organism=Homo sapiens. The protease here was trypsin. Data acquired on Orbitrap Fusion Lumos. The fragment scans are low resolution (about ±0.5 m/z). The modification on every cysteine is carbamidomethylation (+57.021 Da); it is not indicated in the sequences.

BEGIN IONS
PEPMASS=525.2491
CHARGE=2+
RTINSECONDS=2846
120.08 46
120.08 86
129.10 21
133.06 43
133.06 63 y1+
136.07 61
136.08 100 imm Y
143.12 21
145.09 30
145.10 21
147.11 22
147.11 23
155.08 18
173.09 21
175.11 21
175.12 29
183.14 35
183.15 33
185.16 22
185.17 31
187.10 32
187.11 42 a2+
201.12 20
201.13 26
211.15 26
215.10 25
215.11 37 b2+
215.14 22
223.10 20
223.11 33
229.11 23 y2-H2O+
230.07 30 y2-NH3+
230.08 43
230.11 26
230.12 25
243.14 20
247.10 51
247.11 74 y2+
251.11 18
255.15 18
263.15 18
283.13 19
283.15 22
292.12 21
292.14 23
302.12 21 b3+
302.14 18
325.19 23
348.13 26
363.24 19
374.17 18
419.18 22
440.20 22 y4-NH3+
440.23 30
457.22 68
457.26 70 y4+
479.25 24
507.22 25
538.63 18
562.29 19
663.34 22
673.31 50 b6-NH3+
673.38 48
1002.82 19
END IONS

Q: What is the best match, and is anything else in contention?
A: VDSYQPLNN, 0.99

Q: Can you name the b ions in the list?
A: b2 and b3.

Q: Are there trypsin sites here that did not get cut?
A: Zero missed sites.

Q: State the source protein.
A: Sperm-associated antigen 6 (SPAG6, O75602), residues 501 to 509.